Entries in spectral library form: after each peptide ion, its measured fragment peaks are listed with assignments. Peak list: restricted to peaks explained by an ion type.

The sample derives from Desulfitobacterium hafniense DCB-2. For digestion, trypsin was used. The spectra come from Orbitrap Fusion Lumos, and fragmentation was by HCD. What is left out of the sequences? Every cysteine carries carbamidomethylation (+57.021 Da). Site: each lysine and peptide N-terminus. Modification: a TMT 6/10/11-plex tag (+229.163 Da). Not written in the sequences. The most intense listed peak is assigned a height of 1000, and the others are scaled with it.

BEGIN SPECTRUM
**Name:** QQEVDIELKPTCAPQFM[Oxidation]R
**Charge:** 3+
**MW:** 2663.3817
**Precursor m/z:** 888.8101
Peak m/z,Int.,assignment
175.120,207,y1
230.172,917,whole tag
330.237,176,a1
358.232,309,b1
430.178,53,int PTCA
458.297,50,a2
486.292,169,b2
587.341,92,a3
615.335,345,b3
630.341,164,y5-64
701.379,77,y6-64
713.482,61,int IELK
714.404,175,b4
771.457,386,b9^2
829.432,735,b5
861.409,92,y7-64
867.475,238,precursor-64^3
942.517,177,b6
950.523,92,b12^2
962.458,68,y8-64
986.042,94,b13^2
986.544,130,b13^2 iso1
1043.569,54,a7
1059.511,1000,y9-64
1071.560,356,b7
1098.597,45,b15^2
1099.099,74,b15^2 iso1
1123.509,69,y9
1184.650,183,b8
1416.771,81,y10-64
END SPECTRUM
Match confidence: 99%

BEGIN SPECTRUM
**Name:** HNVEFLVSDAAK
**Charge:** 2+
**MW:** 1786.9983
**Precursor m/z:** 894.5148
Peak m/z,Int.,assignment
110.072,58,immonium H
186.125,26,int NV-28
214.120,36,int NV
230.172,1000,whole tag
277.120,27,int EF
339.237,168,a1
343.164,41,int NVE
367.232,334,b1
376.279,276,y1
447.316,156,y2
453.281,82,a2
481.276,372,b2
490.233,32,int NVEF
518.354,411,y3
552.350,144,a3
580.345,198,b3
633.382,71,y4
681.393,59,a4
709.388,333,b4
720.414,239,y5
819.483,120,y6
828.463,85,a5
856.458,239,b5
886.008,35,precursor-17^2
932.568,84,y7
933.572,94,y7 iso1
941.547,45,a6
969.542,158,b6
1068.612,73,b7
1079.637,76,y8
1208.681,58,y9
1270.670,59,b9
1307.748,26,y10
END SPECTRUM
Match confidence: 99%

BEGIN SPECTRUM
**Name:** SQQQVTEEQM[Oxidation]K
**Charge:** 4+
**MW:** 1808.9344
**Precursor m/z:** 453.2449
Peak m/z,Int.,assignment
101.072,202,immonium Q
102.056,103,immonium E
230.172,604,whole tag
289.210,69,a1
317.205,402,b1
376.279,1000,y1
417.270,98,a2
445.265,565,b2
459.317,289,y2-64
523.316,183,y2
545.330,98,a3
556.299,119,b3-17
573.325,295,b3
587.375,65,y3-64
684.356,71,b4-17
701.384,210,b4
716.422,124,y4-64
800.450,57,b5
845.460,58,y5-64
END SPECTRUM
Match confidence: 99%

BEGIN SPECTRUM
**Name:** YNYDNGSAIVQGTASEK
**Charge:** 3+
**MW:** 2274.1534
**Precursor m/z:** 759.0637
Peak m/z,Int.,assignment
136.077,110,immonium Y
230.172,1000,whole tag
376.279,374,y1
393.237,79,b1
505.323,135,y2
507.281,270,b2
592.355,273,y3
663.393,169,y4
670.345,186,b3
746.430,341,y5-18
764.441,79,y5
785.372,395,b4
803.451,92,y6-18
821.463,273,y6
899.416,98,b5
932.496,78,y7-17
949.519,90,y7
956.438,111,b6
1015.475,90,a7
1025.458,150,b7-18
1043.470,301,b7
1086.513,140,a8
1096.495,79,b8-18
1114.508,457,b8
1227.593,92,b9
1228.593,94,b9 iso1
END SPECTRUM
Match confidence: 99%